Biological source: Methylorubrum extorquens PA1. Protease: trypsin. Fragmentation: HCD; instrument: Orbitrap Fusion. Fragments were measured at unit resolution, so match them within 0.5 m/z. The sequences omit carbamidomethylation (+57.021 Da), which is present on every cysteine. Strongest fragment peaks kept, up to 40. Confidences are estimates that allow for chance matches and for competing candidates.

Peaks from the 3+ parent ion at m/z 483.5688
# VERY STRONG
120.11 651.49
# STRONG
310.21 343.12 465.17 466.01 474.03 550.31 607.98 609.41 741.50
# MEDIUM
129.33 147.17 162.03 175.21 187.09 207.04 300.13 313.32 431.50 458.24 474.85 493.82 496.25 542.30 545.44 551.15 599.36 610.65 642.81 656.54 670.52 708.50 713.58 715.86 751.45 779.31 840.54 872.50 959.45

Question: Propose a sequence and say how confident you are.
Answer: FSDIAWRDDAPR (confidence 99%)

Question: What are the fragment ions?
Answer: 651.49 = y11^2, 120.11 = imm F, 607.98 = y10^2, 550.31 = y9^2, 343.12 = y3, 493.82 = y8^2, 496.25 = b8^2, 207.04 = a2, 175.21 = y1, 458.24 = y4

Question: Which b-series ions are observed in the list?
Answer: b8.

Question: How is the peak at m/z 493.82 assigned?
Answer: The peak at m/z 493.82 comes from y8^2, that is, the last 8 residues (AWRDDAPR), charge 2+.